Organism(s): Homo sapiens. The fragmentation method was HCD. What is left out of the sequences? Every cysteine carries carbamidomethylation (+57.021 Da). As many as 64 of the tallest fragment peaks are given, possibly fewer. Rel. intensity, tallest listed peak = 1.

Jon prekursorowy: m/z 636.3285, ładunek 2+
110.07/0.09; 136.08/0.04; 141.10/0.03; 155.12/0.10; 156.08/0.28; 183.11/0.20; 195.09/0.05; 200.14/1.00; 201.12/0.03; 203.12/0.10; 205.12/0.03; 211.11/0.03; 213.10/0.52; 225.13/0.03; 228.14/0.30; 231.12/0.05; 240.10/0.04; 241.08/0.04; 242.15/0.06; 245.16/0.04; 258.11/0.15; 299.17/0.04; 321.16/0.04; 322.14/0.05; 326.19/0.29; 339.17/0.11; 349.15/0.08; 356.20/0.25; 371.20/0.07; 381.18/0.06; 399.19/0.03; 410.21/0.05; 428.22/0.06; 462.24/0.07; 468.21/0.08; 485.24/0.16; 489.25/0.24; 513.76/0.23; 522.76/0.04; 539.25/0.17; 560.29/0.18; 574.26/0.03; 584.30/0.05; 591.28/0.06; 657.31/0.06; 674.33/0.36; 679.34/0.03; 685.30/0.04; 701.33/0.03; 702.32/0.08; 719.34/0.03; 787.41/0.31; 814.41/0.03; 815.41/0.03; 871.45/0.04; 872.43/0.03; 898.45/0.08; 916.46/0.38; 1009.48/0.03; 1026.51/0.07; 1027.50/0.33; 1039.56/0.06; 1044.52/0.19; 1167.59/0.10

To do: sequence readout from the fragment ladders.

Converting the precursor at m/z 636.3285 (2+) to neutral mass gives 1270.642 Da.

y ions, from the C-terminus, starting at water plus a proton (19.018):
y1 156.08: +137.06 = H
y2 213.10: +57.02 = G
y3 326.19: +113.09 = L/I
y4 489.25: +163.06 = Y
y5 560.29: +71.04 = A
y6 674.33: +114.04 = N
y7 787.41: +113.08 = L/I
y8 916.46: +129.05 = E
y9 1044.52: +128.06 = Q
Taking the last y ion from MH+ leaves 227.13 = a gap, perhaps A + R, or L/I + N, or Q + V

With a proton (1.007) as the starting point, the b ladder from the N-terminus reads:
b2 228.14: +227.13 = a gap, perhaps A + R, or L/I + N, or Q + V
b3 356.20: +128.06 = Q
b4 485.24: +129.04 = E

Combined: <227.13>QELNAYLGH. These steps give only the mass of each gap. Each L may be isoleucine.

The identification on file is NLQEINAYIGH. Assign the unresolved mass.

NL weighs 227.127, for the gap of 227.13.
The peptide's calculated mass is 1270.631 Da.

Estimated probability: 0.99
Matched peaks: 156.08 y1, 213.10 y2, 326.19 y3, 489.25 y4, 560.29 y5, 674.33 y6, 787.41 y7, 916.46 y8, 1044.52 y9, 522.76 y9^2, 228.14 b2, 356.20 b3, 485.24 b4, 195.09 y2-H2O, 657.31 y6-NH3, 898.45 y8-H2O, 1026.51 y9-H2O, 1027.50 y9-NH3, 513.76 y9-H2O^2, 211.11 b2-NH3, 339.17 b3-NH3, 468.21 b4-NH3, 200.14 a2, 240.10 internal QE-H2O, 242.15 internal LQ, 258.11 internal QE, 299.17 internal INA, 349.15 internal NAY, 371.20 internal LQE, 428.22 internal EINA, 462.24 internal INAY, 110.07 immonium H, 136.08 immonium Y